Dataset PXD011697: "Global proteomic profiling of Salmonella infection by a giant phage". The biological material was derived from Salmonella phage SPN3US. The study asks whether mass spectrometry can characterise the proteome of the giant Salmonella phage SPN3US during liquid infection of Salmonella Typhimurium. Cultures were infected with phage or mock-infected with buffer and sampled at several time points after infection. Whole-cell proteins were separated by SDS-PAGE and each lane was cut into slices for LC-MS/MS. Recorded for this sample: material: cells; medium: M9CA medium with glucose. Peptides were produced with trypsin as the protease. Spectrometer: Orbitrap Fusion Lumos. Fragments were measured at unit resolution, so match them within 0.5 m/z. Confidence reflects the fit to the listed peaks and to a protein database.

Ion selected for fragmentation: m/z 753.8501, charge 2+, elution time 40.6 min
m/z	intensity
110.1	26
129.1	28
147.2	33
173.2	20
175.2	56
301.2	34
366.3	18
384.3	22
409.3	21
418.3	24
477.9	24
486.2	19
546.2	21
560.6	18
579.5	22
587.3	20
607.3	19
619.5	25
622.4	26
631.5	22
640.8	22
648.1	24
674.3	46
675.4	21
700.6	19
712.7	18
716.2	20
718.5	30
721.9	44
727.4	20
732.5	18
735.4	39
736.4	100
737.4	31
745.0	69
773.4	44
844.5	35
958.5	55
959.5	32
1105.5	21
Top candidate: EGNTFNAVQQQDR [99%]
Modifications: none; Elemental formula: C61H95N21O24; Monoisotopic mass: 1505.6859 Da; Error: -0.2 ppm; Bonds covered: 9 of 12
Peak labels:
* 175.2 = y1
* 418.3 = y3
* 546.2 = y4
* 674.3 = y5
* 773.4 = y6
* 844.5 = y7
* 958.5 = y8
* 1105.5 = y9
* 301.2 = b3
* 384.3 = b4-H2O
* 745.0 = prec-H2O++
* 675.4 = y5 isotope
* 959.5 = y8 isotope